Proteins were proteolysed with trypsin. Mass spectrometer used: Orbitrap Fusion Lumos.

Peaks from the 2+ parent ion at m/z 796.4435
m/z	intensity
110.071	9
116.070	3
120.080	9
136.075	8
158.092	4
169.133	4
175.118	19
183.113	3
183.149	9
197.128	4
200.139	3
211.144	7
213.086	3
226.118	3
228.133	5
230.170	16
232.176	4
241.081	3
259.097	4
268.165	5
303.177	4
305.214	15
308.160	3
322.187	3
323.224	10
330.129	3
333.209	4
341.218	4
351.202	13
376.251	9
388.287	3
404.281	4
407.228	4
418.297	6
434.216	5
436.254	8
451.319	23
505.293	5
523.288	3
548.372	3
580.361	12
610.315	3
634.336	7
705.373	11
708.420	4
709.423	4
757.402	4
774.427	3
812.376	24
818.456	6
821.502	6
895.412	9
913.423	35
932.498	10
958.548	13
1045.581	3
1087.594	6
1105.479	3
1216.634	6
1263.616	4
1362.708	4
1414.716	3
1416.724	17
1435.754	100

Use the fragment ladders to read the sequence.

The precursor, m/z 796.4435 with charge state 2+, has neutral mass 1590.872 Da.

y series (read from the C-terminus; start 19.018, water plus a proton):
y1 175.118: +156.100 = R
y2 303.177: +128.059 = Q
y3 434.216: +131.039 = M
y ion 774.427: +340.211 = an unread stretch
y ion 958.548: +184.121 = a gap, perhaps A + L/I
y ion 1087.594: +129.046 = E
y ion 1216.634: +129.040 = E
Interval from the last y ion to the full peptide (MH+): 375.25 = A with the terminal +304.21

We read the b series from the N-terminus, starting from a proton (1.007):
b1 376.251: +375.244 = A with the terminal +304.21
b2 505.293: +129.042 = E
b3 634.336: +129.043 = E
b4 705.373: +71.037 = A
b5 818.456: +113.083 = L/I
b6 932.498: +114.042 = N
b7 1045.581: +113.083 = L/I

Given the precursor mass, the b ion at 1045.581 and the y ion at 434.216 break bonds that are 113.09 apart: L/I

So the match is [TMTpro]-AEEALNLLMQR, and its mass works out to 1590.872 Da. Telling L from I takes more than these masses.

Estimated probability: 99%
Fragment assignments:
m/z 158.092: y1-NH3
m/z 175.118: y1
m/z 303.177: y2
m/z 305.214: cleaved tag
m/z 322.187: y5-NH3 2+
m/z 330.129: int(EEA)
m/z 341.218: int(LNL)
m/z 376.251: b1
m/z 434.216: y3
m/z 505.293: b2
m/z 634.336: b3
m/z 705.373: b4
m/z 757.402: y6-NH3
m/z 774.427: y6
m/z 818.456: b5
m/z 932.498: b6
m/z 958.548: y8
m/z 1045.581: b7
m/z 1087.594: y9
m/z 1216.634: y10